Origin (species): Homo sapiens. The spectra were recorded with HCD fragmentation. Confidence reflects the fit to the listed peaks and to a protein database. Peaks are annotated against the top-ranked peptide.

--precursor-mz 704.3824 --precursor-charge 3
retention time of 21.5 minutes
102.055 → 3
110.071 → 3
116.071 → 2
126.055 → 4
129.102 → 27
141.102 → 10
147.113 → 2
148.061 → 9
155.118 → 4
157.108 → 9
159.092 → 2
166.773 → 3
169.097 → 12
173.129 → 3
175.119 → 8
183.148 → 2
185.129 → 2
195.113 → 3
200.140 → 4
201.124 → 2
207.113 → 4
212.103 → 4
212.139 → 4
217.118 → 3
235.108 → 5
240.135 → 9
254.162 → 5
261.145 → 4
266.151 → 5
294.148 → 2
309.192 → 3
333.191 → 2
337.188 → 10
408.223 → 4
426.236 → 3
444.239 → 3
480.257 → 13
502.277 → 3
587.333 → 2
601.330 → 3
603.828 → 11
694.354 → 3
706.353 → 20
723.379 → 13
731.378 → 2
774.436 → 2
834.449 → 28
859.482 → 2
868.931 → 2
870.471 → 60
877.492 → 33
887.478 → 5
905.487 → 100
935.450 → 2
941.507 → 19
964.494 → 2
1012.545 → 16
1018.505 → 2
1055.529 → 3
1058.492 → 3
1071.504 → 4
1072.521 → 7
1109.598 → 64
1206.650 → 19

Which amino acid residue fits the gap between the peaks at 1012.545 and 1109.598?
The step is 97.053; proline (P) has residue mass 97.053 and matches it.

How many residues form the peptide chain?
Peptide length = 20 residues.

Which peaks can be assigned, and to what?
102.06 (imm E), 141.10 (AP-CO internal), 148.06 (y_1), 169.10 (AP internal), 185.13 (AL internal), 195.11 (PP internal), 200.14 (KA internal), 240.14 (PAA internal), 254.16 (b_2), 261.15 (y_2), 266.15 (APP internal), 337.19 (APPA internal), 426.24 (PEKA internal), 444.24 (b_8-H2O++), 480.26 (b_4), 603.83 (y_12++), 706.35 (b_6), 834.45 (b_7), 870.47 (y_8), 877.49 (a_8), 887.48 (b_8-H2O), 905.49 (b_8), 941.51 (y_9), 1012.55 (y_10), 1109.60 (y_11), 1206.65 (y_12)

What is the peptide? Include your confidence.
1. RPPEPEKAPPAAPTRPSALE: 99%

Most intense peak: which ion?
For m/z 905.487, the assignment is b_8: the first 8 residues (RPPEPEKA), charge 1+.

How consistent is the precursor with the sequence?
Calculation gives m/z 704.3796, hence an error of +3.9 ppm.

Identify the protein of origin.
Formin-like protein 1 (FMNL1, O95466), residues 458 to 477.

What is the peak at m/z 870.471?
m/z 870.471 = y_8; the last 8 residues (PTRPSALE), charge 1+.